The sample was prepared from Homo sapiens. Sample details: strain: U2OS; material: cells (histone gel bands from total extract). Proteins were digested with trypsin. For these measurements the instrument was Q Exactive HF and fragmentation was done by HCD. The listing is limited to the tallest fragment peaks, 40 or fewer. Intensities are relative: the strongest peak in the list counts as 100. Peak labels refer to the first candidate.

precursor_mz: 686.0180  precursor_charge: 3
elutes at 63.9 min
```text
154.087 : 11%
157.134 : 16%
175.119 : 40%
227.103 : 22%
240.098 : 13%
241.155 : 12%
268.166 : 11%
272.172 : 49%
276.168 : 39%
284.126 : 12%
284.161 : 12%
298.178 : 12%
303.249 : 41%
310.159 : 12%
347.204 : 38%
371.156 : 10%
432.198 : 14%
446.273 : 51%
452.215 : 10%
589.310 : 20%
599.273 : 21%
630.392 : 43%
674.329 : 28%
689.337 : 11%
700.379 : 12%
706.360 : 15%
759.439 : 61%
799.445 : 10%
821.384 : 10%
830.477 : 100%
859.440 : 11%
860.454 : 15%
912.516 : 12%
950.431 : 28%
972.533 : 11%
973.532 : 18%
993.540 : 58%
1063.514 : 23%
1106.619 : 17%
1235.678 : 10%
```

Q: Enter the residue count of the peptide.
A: Peptide length = 18 residues.

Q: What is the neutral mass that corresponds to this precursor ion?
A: Computed: 2055.032 Da. Method: (m/z − 1.00728) × 3.

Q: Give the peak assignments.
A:
- 175.119: y1
- 276.168: y2
- 347.204: y3
- 446.273: y4
- 630.392: y5
- 759.439: y6
- 830.477: y7
- 993.540: y8
- 1106.619: y9
- 1235.678: y10
- 821.384: b8
- 950.431: b9
- 1063.514: b10
- 227.103: int. PE
- 284.126: int. PEG
- 371.156: int. PEGS
- 599.273: int. PEGSVE

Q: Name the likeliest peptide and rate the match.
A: FGFPEGSVELYAEK(prop)VATR
Chance of being right: 90%

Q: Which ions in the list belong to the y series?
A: y1, y2, y3, y4, y5, y6, y7, y8, y9 and y10.